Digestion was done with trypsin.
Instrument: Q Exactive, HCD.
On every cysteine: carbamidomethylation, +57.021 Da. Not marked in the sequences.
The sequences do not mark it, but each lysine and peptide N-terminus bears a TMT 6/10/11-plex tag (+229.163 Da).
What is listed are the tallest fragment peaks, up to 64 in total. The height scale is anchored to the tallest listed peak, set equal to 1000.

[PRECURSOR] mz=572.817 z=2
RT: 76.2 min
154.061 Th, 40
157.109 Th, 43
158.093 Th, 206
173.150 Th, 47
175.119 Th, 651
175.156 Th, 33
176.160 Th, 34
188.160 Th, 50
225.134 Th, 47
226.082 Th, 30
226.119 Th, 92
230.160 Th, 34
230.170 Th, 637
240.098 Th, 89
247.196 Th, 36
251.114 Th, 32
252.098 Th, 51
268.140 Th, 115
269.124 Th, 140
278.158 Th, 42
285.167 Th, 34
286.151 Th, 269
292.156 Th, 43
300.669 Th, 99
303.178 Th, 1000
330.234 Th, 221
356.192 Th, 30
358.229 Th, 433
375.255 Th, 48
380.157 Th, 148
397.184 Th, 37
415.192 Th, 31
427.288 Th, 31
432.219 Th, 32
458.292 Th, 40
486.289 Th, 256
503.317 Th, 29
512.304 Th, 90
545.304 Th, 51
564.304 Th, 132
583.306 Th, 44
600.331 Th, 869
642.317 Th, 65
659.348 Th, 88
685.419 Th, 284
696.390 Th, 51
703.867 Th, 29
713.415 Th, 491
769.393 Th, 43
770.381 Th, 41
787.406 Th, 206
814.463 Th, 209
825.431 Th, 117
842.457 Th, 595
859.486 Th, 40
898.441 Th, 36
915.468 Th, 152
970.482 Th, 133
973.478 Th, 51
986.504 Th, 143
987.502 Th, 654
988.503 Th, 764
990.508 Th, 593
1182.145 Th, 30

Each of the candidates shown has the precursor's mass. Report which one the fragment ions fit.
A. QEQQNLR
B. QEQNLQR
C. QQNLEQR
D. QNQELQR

C, namely QQNLEQR. Matches (b and y ions) = 3 for A, 5 for B, 11 for C and 7 for D.

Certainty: 99%
Peaks accounted for:
ion	m/z
y1-H2O+	157.109
y1-NH3+	158.093
y1+	175.119
cleaved tag	230.170
y2-H2O+	285.167
y2-NH3+	286.151
y2+	303.178
a1+	330.234
int(QNL)	356.192
b1+	358.229
y3-NH3+	415.192
y3+	432.219
a2+	458.292
b2+	486.289
y4+	545.304
parent-NH3++	564.304
b3-NH3+	583.306
b3+	600.331
y5-NH3+	642.317
y5+	659.348
a4+	685.419
b4-NH3+	696.390
b4+	713.415
y6-H2O+	769.393
y6-NH3+	770.381
y6+	787.406
a5+	814.463
b5-NH3+	825.431
b5+	842.457